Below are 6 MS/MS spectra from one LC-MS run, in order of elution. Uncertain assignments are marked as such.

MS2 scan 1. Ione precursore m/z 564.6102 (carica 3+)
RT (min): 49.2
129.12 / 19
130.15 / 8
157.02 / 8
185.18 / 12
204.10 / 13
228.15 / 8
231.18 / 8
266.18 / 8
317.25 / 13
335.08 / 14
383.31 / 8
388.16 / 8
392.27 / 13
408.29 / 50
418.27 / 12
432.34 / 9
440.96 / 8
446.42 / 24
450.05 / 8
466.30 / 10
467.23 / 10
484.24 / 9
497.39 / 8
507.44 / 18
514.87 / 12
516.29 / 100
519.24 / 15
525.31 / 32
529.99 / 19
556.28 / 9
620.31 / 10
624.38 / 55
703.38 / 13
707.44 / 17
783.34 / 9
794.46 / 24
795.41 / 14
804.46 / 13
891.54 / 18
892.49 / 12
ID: KHS(ph)PPSSPSSTTTLGK
Estimated probability: 85%
Next best: KHSPPSS(ph)PSSTTTLGK (10%)
Same sequence; the site is what is uncertain.
Modifications: phosphorylation on S3
Backbone bonds with an ion: 9 of 15
Order taken from the database: K1-H2, S3-S7, G15-K16
Interpreted peaks under the best match: 204.10 [y2]; 317.25 [y3]; 418.27 [y4]; 519.24 [y5]; 620.31 [y6]; 707.44 [y7]; 794.46 [y8]; 891.54 [y9]; 446.42 [y9^2+]; 266.18 [b2]; 450.05 [b8^2+]; 129.12 [y1-H2O]; 432.34 [b4-H3PO4]; 703.38 [b7-H3PO4]; 783.34 [b7-H2O]; 440.96 [b8-H2O^2+]; 484.24 [b9-H2O^2+]; 795.41 [y8 13C]; 892.49 [y9 13C]

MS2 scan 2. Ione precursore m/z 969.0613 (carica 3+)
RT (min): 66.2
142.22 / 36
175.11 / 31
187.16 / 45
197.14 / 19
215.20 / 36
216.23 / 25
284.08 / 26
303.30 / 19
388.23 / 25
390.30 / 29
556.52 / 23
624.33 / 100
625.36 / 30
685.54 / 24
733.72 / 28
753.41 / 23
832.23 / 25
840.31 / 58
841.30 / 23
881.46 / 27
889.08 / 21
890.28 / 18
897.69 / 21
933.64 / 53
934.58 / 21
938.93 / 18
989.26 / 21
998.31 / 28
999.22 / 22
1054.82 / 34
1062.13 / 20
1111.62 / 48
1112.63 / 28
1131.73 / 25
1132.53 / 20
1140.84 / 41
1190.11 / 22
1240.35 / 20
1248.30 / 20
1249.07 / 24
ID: ITSQGDLEADGS(ph)S(ph)DEETEQEPHSKR
Estimated probability: 65%
Next best: ITS(ph)QGDLEADGS(ph)SDEETEQEPHSKR (10%); ITS(ph)QGDLEADGSS(ph)DEETEQEPHSKR (10%)
Same sequence; the site is what is uncertain.
Interpreted peaks under the best match: 175.11 [y1]; 303.30 [y2]; 390.30 [y3]; 624.33 [y5]; 753.41 [y6]; 881.46 [y7]; 1111.62 [y9]; 556.52 [y9^2+]; 685.54 [y11^2+]; 215.20 [b2]; 1190.11 [b21^2+]; 197.14 [b2-H2O]; 284.08 [b3-H2O]; 187.16 [a2]; 897.69 [b16^2+ or y23^3+]; 625.36 [y5 13C]; 1112.63 [y9 13C]

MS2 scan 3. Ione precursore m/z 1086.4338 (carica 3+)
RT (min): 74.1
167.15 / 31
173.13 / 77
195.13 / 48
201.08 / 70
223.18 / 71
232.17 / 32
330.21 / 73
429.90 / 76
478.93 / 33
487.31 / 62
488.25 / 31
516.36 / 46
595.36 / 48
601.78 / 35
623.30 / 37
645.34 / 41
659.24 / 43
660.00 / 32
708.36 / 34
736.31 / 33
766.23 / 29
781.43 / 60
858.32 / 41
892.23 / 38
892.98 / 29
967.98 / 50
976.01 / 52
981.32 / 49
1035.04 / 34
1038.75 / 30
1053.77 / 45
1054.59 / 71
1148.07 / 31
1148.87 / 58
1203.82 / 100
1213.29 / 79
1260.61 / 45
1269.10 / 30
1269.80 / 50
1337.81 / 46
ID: SLEVGHIETQDC(cam)NDEDDNDDGERTNS(ph)GR
Estimated probability: 70%
Next best: SLEVGHIETQDC(cam)NDEDDNDDGERT(ph)NSGR (25%)
Same sequence; the site is what is uncertain.
Interpreted peaks under the best match: 232.17 [y2]; 478.93 [y8^2+]; 766.23 [y13^2+]; 201.08 [b2]; 330.21 [b3]; 623.30 [b6]; 736.31 [b7]; 858.32 [y8-H3PO4]; 781.43 [y14-H3PO4^2+]; 1148.07 [y20-H3PO4^2+]; 1269.10 [y22-H3PO4^2+]; 173.13 [a2]; 708.36 [y12^2+ or a7]; 1053.77 [prec-H3PO4^3+]

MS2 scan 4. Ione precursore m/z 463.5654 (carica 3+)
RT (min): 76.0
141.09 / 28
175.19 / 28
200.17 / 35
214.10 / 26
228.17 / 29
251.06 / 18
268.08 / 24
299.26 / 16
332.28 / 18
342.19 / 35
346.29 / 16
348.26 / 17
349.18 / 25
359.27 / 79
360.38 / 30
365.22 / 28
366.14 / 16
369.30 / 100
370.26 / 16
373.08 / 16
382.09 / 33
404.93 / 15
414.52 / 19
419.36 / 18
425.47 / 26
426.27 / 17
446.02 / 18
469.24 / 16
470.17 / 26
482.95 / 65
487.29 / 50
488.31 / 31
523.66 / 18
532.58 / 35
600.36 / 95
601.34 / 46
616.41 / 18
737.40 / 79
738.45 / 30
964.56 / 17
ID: SS(ph)AVNLHLQPSR
Estimated probability: 50%
Next best: S(ph)SAVNLHLQPSR (45%)
Same sequence; the site is what is uncertain.
Interpreted peaks under the best match: 175.19 [y1]; 359.27 [y3]; 487.29 [y4]; 600.36 [y5]; 737.40 [y6]; 369.30 [y6^2+]; 964.56 [y8]; 482.95 [y8^2+]; 532.58 [y9^2+]; 342.19 [y3-NH3]; 469.24 [y4-H2O]; 228.17 [b3-H3PO4]; 346.29 [b7-H3PO4^2+]; 601.34 [y5 13C]; 738.45 [y6 13C]

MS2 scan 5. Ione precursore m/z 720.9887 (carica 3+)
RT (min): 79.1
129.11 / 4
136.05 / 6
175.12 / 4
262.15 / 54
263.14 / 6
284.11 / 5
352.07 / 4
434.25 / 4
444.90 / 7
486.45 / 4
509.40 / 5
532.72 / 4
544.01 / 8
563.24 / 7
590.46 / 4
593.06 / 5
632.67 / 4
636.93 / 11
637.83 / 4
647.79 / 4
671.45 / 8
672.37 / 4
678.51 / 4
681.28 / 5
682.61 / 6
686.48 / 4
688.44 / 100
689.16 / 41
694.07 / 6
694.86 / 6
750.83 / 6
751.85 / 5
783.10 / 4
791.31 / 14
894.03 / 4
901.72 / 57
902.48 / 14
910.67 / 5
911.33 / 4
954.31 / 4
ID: SGRFDIDADS(ph)EANLRGDSR
Estimated probability: 99%
Next best: n/a
Modifications: phosphorylation on S10
Backbone bonds with an ion: 8 of 18
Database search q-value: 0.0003
Order taken from the database: S1-D5, I6-D7, A8-S10, A12-L14, G16-D17
Interpreted peaks: 175.12 [y1]; 262.15 [y2]; 434.25 [y4]; 590.46 [y5]; 444.90 [y8^2+]; 509.40 [y9^2+]; 563.24 [b5]; 791.31 [b7]; 750.83 [y14-H3PO4^2+]; 284.11 [b3-NH3]; 901.72 [b17-H3PO4^2+]; 636.93 [y12-H3PO4^2+ or b11^2+]; 688.44 [prec-H3PO4^3+]

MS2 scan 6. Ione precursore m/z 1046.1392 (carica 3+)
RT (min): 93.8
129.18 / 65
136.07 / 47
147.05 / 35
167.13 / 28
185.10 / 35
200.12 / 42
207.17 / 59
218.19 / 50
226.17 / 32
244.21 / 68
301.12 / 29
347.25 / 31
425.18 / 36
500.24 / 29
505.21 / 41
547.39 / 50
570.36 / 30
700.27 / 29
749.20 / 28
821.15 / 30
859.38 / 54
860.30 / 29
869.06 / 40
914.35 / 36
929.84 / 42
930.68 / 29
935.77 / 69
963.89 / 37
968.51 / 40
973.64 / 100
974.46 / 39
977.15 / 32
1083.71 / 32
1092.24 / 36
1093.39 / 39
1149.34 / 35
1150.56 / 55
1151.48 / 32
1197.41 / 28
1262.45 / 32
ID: YAPSVQLNHT(ph)PRDAEDLGDVEEDSAEAK
Estimated probability: 75%
Next best: YAPS(ph)VQLNHTPRDAEDLGDVEEDSAEAK (15%)
Same sequence; the site is what is uncertain.
Interpreted peaks under the best match: 147.05 [y1]; 218.19 [y2]; 347.25 [y3]; 505.21 [y5]; 749.20 [y7]; 977.15 [y9]; 1092.24 [y10]; 1149.34 [y11]; 1262.45 [y12]; 973.64 [y18^2+]; 200.12 [y2-H2O]; 1197.41 [y22-H3PO4^2+]; 500.24 [b5-H2O]; 1093.39 [b10-H3PO4]; 547.39 [b10-H3PO4^2+]; 207.17 [a2]; 935.77 [y25^3+ or y26-H3PO4^3+]; 136.07 [imm(Y)]

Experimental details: The biological material was derived from Saccharomyces cerevisiae. Proteins reduced/alkylated (TCEP, iodoacetamide), digested with LysC then trypsin, C18 desalted, phosphopeptides enriched with Ti(IV)-IMAC (flow-through kept for total protein); label-free LC-MS/MS on Orbitrap Fusion Lumos. Enzymatic digestion was performed using trypsin. Measurements were performed with Orbitrap Fusion Lumos as the instrument. The fragment scans are low resolution (about ±0.5 m/z).